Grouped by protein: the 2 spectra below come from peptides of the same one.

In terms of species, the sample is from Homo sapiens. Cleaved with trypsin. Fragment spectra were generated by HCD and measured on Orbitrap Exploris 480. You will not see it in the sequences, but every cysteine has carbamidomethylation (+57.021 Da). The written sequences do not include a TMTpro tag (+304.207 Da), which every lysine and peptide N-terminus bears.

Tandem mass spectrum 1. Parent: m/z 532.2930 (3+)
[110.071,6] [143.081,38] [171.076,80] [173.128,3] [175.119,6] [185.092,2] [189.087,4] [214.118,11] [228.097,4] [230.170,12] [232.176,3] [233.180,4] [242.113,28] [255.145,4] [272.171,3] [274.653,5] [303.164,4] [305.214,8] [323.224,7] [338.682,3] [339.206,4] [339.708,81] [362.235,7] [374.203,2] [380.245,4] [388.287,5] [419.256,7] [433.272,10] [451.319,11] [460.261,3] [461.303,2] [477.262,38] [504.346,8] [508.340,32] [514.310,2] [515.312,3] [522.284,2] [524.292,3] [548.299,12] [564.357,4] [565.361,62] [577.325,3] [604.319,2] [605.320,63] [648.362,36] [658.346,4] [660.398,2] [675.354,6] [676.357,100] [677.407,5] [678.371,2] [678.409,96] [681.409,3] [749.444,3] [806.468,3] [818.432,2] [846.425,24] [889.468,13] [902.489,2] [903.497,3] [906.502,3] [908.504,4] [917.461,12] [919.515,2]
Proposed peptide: GDAGAP[+15.9949]GAP[+15.9949]GGK
Assignment confidence: 0.90
Alternatives: nothing close
Peak annotations:
  143.081 int(P[+15.9949]G-CO)
  171.076 int(P[+15.9949]G)
  185.092 int(AP[+15.9949])
  228.097 int(P[+15.9949]GG)
  242.113 int(GAP[+15.9949])
  305.214 intact tag
  339.708 y4 2+
  362.235 b1
  451.319 y1
  460.261 y7 2+
  477.262 b2
  508.340 y2
  524.292 y9 2+
  548.299 b3
  565.361 y3
  577.325 a4
  605.320 b4
  648.362 a5
  658.346 b5-H2O
  660.398 y4-H2O
  676.357 b5
  678.409 y4
  749.444 y5
  806.468 y6
  818.432 a7
  846.425 b7
  889.468 a8
  902.489 y7-NH3
  917.461 b8
  919.515 y7

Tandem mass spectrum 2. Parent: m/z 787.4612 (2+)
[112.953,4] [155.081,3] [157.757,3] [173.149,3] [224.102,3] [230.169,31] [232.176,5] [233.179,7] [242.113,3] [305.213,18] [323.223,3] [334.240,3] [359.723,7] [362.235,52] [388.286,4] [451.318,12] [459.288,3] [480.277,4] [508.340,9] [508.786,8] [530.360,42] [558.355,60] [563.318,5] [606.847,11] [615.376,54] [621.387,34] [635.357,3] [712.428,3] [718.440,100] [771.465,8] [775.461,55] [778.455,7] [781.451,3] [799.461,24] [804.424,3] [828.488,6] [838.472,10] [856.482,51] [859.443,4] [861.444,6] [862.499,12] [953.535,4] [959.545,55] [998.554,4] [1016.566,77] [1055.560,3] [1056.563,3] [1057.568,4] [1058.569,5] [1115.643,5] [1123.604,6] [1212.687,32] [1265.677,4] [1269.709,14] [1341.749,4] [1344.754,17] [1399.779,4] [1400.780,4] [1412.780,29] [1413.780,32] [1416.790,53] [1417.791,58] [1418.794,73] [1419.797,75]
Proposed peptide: GPVGPSGPP[+15.9949]GK
Assignment confidence: 0.90
Alternatives: nothing close
Peak annotations:
  155.081 int(GP)
  224.102 int(GPS-H2O)
  242.113 int(GPS)
  305.213 intact tag
  334.240 a1
  362.235 b1
  451.318 y1
  459.288 b2
  480.277 y7 2+
  508.340 y2
  508.786 y8 2+
  530.360 a3
  558.355 b3
  606.847 y10 2+
  615.376 b4
  621.387 y3
  712.428 b5
  718.440 y4
  771.465 a6
  775.461 y5
  778.455 prec-H2O 2+
  781.451 b6-H2O
  799.461 b6
  828.488 a7
  838.472 b7-H2O
  856.482 b7
  862.499 y6
  953.535 b8
  959.545 y7
  998.554 y8-H2O
  1016.566 y8
  1115.643 y9
  1123.604 b10
  1212.687 y10

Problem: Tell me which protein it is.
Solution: Collagen alpha-1(III) chain (COL3A1, P02461).

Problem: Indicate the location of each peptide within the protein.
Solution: GDAGAPGAPGGK (663-674), GPVGPSGPPGK (1140-1150).

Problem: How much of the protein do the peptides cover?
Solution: 23 of 1466 residues; coverage 2%.